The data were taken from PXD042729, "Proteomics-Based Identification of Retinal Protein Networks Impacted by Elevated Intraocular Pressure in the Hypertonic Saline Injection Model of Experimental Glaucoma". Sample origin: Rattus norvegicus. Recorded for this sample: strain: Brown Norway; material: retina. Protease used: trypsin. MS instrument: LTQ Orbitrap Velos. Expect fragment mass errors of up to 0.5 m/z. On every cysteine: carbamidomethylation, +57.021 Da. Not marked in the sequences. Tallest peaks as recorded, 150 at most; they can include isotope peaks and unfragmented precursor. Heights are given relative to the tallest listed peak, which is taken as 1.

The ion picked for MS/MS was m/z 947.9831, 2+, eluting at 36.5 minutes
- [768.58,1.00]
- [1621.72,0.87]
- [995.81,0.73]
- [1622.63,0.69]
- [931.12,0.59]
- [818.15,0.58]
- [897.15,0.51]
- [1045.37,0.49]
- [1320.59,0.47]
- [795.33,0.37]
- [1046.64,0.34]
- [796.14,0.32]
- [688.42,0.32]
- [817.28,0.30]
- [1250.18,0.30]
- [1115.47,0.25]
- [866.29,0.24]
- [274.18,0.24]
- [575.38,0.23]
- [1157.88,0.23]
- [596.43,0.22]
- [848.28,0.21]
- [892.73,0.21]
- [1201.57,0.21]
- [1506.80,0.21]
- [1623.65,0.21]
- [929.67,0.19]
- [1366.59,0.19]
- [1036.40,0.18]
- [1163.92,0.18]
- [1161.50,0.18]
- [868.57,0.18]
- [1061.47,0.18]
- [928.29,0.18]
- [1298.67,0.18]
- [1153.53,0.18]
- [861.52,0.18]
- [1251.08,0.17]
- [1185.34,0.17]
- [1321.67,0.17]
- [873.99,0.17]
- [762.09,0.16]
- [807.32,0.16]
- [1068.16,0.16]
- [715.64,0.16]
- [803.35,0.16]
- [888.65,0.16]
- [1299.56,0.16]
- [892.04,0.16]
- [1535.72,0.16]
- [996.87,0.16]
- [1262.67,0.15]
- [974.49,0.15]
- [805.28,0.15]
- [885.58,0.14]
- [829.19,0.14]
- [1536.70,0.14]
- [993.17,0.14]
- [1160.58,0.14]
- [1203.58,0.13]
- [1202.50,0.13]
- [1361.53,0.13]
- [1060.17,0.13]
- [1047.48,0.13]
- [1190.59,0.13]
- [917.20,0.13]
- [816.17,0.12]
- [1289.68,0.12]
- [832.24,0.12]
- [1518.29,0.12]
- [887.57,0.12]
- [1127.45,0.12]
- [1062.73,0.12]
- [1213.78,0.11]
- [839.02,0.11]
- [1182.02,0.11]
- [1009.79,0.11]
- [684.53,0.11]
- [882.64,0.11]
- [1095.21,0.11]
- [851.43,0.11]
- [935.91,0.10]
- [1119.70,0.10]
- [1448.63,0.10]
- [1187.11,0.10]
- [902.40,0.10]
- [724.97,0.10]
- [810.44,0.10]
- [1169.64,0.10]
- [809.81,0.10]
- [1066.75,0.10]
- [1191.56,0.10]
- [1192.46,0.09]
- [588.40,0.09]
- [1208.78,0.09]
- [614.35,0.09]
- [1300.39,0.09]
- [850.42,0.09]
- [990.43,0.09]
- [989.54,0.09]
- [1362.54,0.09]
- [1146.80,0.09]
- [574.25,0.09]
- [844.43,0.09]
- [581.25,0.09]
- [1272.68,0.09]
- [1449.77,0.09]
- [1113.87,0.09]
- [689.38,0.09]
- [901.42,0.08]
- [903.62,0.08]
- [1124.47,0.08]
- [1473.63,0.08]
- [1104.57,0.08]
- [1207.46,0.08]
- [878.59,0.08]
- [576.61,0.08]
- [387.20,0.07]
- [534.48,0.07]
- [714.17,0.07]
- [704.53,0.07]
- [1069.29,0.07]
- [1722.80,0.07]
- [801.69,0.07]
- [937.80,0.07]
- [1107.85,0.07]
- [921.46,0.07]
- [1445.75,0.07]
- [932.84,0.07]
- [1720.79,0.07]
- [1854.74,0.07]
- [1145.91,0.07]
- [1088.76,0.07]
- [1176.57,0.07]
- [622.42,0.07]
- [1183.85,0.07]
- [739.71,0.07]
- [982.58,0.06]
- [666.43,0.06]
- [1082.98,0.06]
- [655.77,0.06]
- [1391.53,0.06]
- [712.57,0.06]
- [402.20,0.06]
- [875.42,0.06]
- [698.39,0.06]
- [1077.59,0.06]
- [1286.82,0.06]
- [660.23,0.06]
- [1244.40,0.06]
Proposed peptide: LFVSGACDASAKLWDVR [confident]
Modified residues: only the fixed ones; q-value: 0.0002; From protein: Guanine nucleotide-binding protein G(I)/G(S)/G(T) subunit beta-1 (Gnb1, P54311)
Identified fragments: [(274.18, "y2+"), (575.38, "y4+ or b6+"), (688.42, "y5+"), (689.38, "y5+ iso1"), (724.97, "y13++"), (768.58, "y14++"), (818.15, "y15++"), (850.42, "b8+"), (887.57, "y7+"), (921.46, "b9+"), (974.49, "y8+"), (990.43, "b10-H2O+"), (1045.37, "y9+"), (1061.47, "b11-H2O+"), (1160.58, "y10+"), (1190.59, "b12-NH3+"), (1191.56, "b12-NH3+ iso1"), (1207.46, "b12+"), (1320.59, "y11+"), (1321.67, "y11+ iso1"), (1391.53, "y12+"), (1448.63, "y13+"), (1449.77, "y13+ iso1"), (1506.80, "b14+"), (1535.72, "y14+"), (1536.70, "y14+ iso1"), (1621.72, "b15+"), (1622.63, "b15+ iso1"), (1720.79, "b16+")]